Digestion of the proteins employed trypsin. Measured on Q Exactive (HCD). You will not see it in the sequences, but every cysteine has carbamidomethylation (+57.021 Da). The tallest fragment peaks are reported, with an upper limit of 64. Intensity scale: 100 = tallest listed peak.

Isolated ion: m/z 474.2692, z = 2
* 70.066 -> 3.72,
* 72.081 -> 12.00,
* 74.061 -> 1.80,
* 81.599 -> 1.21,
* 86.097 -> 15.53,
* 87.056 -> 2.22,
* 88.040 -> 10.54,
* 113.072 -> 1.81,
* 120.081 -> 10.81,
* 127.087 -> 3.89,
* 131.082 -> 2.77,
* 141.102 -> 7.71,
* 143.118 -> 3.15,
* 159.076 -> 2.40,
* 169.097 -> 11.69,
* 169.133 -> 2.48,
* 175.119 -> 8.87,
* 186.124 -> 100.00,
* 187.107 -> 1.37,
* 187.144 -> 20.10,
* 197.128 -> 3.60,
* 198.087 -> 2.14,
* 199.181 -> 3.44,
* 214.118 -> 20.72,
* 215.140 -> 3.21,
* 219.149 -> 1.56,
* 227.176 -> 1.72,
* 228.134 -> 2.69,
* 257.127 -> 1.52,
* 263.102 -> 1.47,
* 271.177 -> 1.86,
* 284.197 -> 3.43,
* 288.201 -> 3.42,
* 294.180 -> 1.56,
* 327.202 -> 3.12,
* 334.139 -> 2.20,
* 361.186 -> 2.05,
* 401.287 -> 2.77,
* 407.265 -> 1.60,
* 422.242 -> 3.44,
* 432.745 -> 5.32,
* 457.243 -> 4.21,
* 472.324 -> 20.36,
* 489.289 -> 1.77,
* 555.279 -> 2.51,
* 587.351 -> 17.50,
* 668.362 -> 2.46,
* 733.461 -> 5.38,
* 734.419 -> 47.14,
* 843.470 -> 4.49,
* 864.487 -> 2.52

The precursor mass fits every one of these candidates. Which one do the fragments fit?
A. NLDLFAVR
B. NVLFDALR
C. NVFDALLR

C
For the b and y ions, the match counts are 2 for A, 5 for B and 9 for C.

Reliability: 99%
Marked peaks: 175.119 [y1]; 288.201 [y2]; 401.287 [y3]; 472.324 [y4]; 587.351 [y5]; 294.180 [y5++]; 734.419 [y6]; 214.118 [b2]; 361.186 [b3]; 271.177 [y2-NH3]; 87.056 [a1]; 186.124 [a2]; 199.181 [internal-LL-CO]; 227.176 [internal-LL]; 263.102 [internal-FD]; 334.139 [internal-FDA]; 72.081 [immonium V]; 86.097 [immonium L/I]; 88.040 [immonium D]; 120.081 [immonium F]